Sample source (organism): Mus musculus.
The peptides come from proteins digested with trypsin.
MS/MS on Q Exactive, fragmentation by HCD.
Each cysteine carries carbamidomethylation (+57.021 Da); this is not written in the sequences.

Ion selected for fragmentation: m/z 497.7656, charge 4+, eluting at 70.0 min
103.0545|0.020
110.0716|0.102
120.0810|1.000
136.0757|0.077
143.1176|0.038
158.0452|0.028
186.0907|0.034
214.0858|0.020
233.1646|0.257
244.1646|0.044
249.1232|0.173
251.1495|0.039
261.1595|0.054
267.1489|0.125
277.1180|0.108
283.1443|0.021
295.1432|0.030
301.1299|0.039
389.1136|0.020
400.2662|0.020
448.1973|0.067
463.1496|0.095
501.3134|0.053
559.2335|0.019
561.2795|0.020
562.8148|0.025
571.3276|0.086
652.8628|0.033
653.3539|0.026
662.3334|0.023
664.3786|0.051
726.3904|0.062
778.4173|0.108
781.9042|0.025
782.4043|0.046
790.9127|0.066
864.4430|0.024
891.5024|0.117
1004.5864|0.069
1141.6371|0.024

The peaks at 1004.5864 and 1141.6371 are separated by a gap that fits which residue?
The spacing comes out at 137.0507. That corresponds to histidine (H), residue mass 137.0589.

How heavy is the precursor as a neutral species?
Applying (m/z − 1.00728) × 4 yields 1987.033 Da.

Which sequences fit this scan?
LFFEFYHLLNYTRPK
Chance of being right: 0.99

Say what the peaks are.
120.08 -> imm. F | 233.16 -> a2 | 249.12 -> internal-FE-CO | 267.15 -> internal-FF-CO | 891.50 -> y7 | 277.12 -> internal-FE | 778.42 -> y6 | 110.07 -> imm. H | 571.33 -> y9++ | 136.08 -> imm. Y | 1004.59 -> y8 | 448.20 -> internal-FYH | 790.91 -> y12++ | 726.39 -> y11++ | 261.16 -> b2 | 501.31 -> y4 | 664.38 -> y5 | 782.40 -> y12-NH3++ | 244.16 -> y2 | 301.13 -> internal-YH | 251.15 -> internal-HL | 652.86 -> y10++ | 295.14 -> internal-FF | 781.90 -> y12-H2O++ | 562.81 -> y9-NH3++ | 864.44 -> y13++ | 1141.64 -> y9 | 561.28 -> internal-FYHL | 400.27 -> y3

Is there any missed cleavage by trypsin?
No missed cleavages.